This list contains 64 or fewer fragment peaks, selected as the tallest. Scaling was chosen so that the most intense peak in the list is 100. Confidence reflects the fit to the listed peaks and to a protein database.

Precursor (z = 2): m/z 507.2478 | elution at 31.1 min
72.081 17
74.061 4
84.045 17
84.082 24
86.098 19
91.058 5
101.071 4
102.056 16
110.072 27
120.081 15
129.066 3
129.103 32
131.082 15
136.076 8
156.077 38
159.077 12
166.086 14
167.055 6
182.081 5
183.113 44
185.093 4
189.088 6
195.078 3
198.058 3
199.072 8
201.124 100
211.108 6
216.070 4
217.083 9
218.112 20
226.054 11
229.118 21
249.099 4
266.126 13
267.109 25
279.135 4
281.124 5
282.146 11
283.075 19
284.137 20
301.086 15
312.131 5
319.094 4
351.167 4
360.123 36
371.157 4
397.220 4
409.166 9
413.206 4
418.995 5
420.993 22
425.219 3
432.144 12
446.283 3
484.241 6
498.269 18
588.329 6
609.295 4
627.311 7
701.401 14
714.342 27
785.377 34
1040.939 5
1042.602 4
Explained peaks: 156.077 y1; 284.137 y2; 397.220 y3; 498.269 y4; 627.311 y5; 714.342 y6; 785.377 y7; 229.118 b2; 266.126 y2-18; 267.109 y2-17; 609.295 y5-18; 211.108 b2-18; 282.146 b3-18; 102.056 a1; 201.124 a2; 131.082 int(AS-28); 159.077 int(AS); 189.088 int(SE-28); 199.072 int(SE-18); 217.083 int(SE); 72.081 imm. V; 74.061 imm. T; 84.045 imm. E-18; 86.098 imm. L/I; 101.071 imm. Q; 110.072 imm. H
Top hit: EVASETIQH (very strong, 99%)
Monoisotopic mass: 1012.4825 Da; Bonds covered: 7 of 8; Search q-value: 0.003; Taxon: Homo sapiens; Neutral mass: 1012.481 Da

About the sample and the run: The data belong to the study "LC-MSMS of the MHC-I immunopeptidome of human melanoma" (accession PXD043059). organism=Homo sapiens. Conditions of this sample: extract: MHC class I immunoprecipitated peptides. The analysis was done without digesting the sample with a protease. Instrument | orbitrap.